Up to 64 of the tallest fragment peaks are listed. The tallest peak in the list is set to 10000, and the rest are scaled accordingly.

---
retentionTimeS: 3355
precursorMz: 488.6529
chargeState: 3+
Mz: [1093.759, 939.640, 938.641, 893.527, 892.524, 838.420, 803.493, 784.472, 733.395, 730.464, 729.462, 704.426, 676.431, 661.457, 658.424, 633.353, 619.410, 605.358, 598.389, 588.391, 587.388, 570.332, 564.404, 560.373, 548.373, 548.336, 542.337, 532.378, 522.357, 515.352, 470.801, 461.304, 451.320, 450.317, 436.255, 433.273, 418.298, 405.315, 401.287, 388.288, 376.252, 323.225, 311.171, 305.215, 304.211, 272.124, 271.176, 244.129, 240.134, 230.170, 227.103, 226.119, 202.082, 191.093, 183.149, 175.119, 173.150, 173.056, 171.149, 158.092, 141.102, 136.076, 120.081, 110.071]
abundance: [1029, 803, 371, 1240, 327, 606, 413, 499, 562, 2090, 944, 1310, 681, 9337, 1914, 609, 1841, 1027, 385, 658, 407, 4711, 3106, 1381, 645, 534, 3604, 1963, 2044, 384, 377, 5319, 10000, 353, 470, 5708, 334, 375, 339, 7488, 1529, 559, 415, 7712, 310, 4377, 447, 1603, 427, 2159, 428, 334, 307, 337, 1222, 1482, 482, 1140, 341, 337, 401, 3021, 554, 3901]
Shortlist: {"DGVVK[+304.2071]PLK[+304.2071]": "99%"}
Mods: a TMTpro tag on K5 and a TMTpro tag on K8; Elemental formula: C55[13C]14H120N12[15N]4O17; Calculated mass: 1462.9368 Da; Error: +0.0 ppm; Bond coverage: 6 of 7; Precursor neutral mass: 1462.937 Da
Interpreted peaks:
451.320	y1
661.457	y3
305.215	tag ion
272.124	b3
564.404	y2
244.129	a3
173.056	b2
1093.759	y4
803.493	b5

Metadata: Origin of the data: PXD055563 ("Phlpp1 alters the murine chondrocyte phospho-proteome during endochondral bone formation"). Material from Mus musculus was analysed. The sample: material: chondrocytes; extract: total protein (unenriched); fraction: 08. Proteins were cut into peptides with trypsin. Instrument: Orbitrap Fusion Lumos.